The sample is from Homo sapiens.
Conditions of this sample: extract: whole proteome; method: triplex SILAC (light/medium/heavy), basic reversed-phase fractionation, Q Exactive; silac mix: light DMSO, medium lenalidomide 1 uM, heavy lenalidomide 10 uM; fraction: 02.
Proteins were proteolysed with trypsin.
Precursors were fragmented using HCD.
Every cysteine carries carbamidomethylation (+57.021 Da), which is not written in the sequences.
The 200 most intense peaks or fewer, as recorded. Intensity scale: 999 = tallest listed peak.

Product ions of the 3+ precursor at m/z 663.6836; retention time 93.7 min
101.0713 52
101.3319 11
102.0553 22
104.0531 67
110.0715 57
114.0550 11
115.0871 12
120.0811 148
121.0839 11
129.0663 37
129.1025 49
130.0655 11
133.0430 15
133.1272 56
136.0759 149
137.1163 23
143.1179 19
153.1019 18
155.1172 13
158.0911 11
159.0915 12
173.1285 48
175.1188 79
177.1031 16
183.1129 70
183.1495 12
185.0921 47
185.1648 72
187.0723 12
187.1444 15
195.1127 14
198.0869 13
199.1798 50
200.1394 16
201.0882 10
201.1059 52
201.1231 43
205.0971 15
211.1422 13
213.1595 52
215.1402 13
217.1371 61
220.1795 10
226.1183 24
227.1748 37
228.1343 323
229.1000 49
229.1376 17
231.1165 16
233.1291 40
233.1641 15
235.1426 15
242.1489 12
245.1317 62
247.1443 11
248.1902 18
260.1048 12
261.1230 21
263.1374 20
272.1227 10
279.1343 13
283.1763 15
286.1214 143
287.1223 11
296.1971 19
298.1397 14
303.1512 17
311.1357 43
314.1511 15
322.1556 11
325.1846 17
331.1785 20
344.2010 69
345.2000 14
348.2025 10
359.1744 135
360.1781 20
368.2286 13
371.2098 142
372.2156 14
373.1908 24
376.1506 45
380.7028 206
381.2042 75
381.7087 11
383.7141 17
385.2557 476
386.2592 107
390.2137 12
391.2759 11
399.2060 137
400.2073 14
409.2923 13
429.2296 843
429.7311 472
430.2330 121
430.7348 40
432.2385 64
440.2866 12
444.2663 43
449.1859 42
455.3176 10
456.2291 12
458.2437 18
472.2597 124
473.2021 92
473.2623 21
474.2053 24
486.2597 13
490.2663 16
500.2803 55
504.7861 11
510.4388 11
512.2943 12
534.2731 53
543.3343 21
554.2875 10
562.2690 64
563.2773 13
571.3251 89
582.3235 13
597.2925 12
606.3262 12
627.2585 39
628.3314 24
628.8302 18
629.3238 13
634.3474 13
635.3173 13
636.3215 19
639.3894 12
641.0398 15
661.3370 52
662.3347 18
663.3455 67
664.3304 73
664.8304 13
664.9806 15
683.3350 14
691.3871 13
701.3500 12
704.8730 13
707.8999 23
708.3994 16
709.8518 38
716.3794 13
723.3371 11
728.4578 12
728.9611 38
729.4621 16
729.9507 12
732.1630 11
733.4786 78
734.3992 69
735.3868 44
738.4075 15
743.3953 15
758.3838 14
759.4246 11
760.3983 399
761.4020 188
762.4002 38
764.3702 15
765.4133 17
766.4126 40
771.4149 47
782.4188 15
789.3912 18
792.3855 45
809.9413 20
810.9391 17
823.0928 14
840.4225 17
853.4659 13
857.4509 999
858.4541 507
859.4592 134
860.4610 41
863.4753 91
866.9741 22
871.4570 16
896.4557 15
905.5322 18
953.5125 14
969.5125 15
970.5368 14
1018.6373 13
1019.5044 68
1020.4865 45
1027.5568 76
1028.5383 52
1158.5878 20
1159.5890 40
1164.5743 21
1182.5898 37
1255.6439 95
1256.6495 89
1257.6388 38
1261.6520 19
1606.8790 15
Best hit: GAVMIVYPMGLPPYDPIR
Conf.: 99%
Lower-ranked matches: n/a
Formula: C93H145N21O23S2 | Monoisotopic mass: 1988.0264 Da | Matched intensity: 69% | From protein: Cilia- and flagella-associated protein 298 (CFAP298, P57076) | Residues: 148-165 | Species: Homo sapiens | Order not fixed by the main ion series: G1-A2, P13-Y14, P16-I17
Peak annotations:
857.4509  y7
429.2296  y7++
858.4541  y7 iso1
385.2557  y3
429.7311  y7++ iso1
760.3983  y6
228.1343  b3
380.7028  y6++
761.4020  y6 iso1
136.0759  imm(Y)
286.1214  internal PMG
399.2060  internal PMGL
359.1744  b4
859.4592  y7 iso2
472.2597  b5
430.2330  y7++ iso2
386.2592  y3 iso1
1255.6439  y11
473.2021  internal PPYD
1256.6495  y11 iso1
571.3251  b6
175.1188  y1
1027.5568  y9
381.2042  y6++ iso1
185.1648  internal IV-CO
344.2010  internal VMI
1019.5044  b10
104.0531  imm(M)
245.1317  internal MI
217.1371  internal MI-CO
500.2803  y4
213.1595  internal IV
101.0713  a2
201.1059  internal PM-CO
229.1000  internal PM
376.1506  internal PYD
444.2663  a5
449.1859  internal YPMG
860.4610  y7 iso3
430.7348  y7++ iso3
233.1291  internal YP-CO
762.4002  y6 iso2
129.0663  b2
628.3314  y11++
474.2053  internal PPYD iso1
473.2623  b5 iso1
543.3343  a6
261.1230  internal YP
360.1781  b4 iso1
263.1374  internal VY
1158.5878  y10
331.1785  a4
628.8302  y11++ iso1
840.4225  y7-NH3
229.1376  b3 iso1
231.1165  internal VM
200.1394  a3
235.1426  internal VY-CO
195.1127  internal PP
400.2073  internal PMGL iso1
953.5125  y8-NH3
683.3350  internal PPYDPI
970.5368  y8
716.3794  b7-H2O
211.1422  internal LP
368.2286  y3-NH3
183.1495  internal LP-CO
701.3500  y12-NH3++
158.0911  y1-NH3
287.1223  internal PMG iso1
381.7087  y6++ iso2